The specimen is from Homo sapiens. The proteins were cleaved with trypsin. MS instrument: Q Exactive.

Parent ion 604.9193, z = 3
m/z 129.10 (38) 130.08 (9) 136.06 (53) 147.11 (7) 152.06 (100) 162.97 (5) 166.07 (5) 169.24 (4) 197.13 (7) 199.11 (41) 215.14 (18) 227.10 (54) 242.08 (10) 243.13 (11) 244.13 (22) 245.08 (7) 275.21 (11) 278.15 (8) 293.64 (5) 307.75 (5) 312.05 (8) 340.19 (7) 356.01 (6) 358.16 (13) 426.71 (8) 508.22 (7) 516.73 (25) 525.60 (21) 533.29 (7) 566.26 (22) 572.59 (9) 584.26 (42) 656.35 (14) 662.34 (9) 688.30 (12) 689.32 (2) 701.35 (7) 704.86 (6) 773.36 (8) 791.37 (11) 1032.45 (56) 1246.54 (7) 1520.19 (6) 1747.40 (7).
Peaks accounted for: 147.11 -> y1 +K | 275.21 -> y2 +K | 533.29 -> y4 +EE | 662.34 -> y5 +E | 791.37 -> y6 +E | 227.10 -> b2 +PE | 340.19 -> b3 +I | 584.26 -> b5 +ED | 129.10 -> y1-H2O | 130.08 -> y1-NH3 | 773.36 -> y6-H2O | 1032.45 -> y9-H3PO4 | 516.73 -> y9-H3PO4++ | 1246.54 -> y11-H3PO4 | 688.30 -> y12-H3PO4++ | 199.11 -> a2 | 215.14 -> int EI-CO | 243.13 -> int EI | 245.08 -> int ED | 358.16 -> int IED
Match: PEIEDVGS[Phospho]DEEEEKK
Reliability: confident, 99%
Other candidates: n/a
Precursor mass error: +0.6 ppm; Intensity explained: 53%; Bonds covered: 8 of 14; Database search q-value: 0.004; Neutral mass: 1811.736 Da